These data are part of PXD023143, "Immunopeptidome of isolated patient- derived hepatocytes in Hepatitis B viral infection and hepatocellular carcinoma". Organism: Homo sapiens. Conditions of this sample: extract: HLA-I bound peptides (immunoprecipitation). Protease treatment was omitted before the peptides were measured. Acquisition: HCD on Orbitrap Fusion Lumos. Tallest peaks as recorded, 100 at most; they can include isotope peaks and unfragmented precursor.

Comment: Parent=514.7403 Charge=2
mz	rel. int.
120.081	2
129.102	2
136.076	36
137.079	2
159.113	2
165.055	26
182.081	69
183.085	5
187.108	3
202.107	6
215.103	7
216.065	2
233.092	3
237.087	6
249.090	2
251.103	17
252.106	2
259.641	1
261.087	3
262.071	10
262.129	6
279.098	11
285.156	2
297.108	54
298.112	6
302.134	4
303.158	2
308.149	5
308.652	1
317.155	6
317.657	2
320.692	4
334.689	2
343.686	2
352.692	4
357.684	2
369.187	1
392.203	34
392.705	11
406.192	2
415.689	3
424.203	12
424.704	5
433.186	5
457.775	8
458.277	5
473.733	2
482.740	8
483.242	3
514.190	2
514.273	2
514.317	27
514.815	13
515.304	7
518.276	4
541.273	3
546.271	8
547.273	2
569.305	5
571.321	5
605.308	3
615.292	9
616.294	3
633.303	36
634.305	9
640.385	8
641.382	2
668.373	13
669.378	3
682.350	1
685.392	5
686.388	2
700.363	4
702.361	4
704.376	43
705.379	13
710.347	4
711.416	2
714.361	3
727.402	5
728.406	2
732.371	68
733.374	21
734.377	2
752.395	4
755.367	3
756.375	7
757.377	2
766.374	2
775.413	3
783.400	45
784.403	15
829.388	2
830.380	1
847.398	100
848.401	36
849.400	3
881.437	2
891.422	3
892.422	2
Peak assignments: 847.398 (b7), 182.081 (y1), 732.371 (b6), 297.108 (y2), 783.400 (b7-CH4SO), 704.376 (a6), 633.303 (b5), 848.401 (b7 13C), 136.076 (imm(Y)), 733.374 (b6 13C), 784.403 (b7-CH4SO 13C), 668.373 (b6-CH4SO), 705.379 (a6 13C), 424.203 (b7++), 279.098 (y2-H2O), 634.305 (b5 13C), 615.292 (b5-H2O), 546.271 (b4), 482.740 (prec-CH4SO++), 215.103 (internal-VD), 298.112 (y2 13C), 317.155 (b5++), 433.186 (b3), 308.149 (b5-H2O++), 569.305 (b5-CH4SO), 183.085 (y1 13C), 424.704 (b7++ 13C), 752.395 (y6), 518.276 (a4), 302.134 (internal-SVD), 605.308 (a5), 187.108 (internal-SV), 669.378 (b6-CH4SO 13C), 483.242 (prec-CH4SO++ 13C), 616.294 (b5-H2O 13C), 714.361 (b6-H2O), 849.400 (b7 13C2), 415.689 (b7-NH3++), 829.388 (b7-H2O), 159.113 (internal-SV-CO), 881.437 (y7), 137.079 (imm(Y) 13C), 734.377 (b6 13C2), 547.273 (b4 13C), 317.657 (b5++ 13C), 249.090 (a2), 357.684 (b6-H2O++), 830.380 (b7-NH3), 308.652 (b5-H2O++ 13C), 369.187 (b3-CH4SO)
Suggested sequence: M[Oxidation]ERLSVDY (confidence 0.99)
Formula: C43H69N11O16S | Backbone bonds with an ion: 7 of 7 | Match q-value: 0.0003 | Precursor neutral mass: 1027.466 Da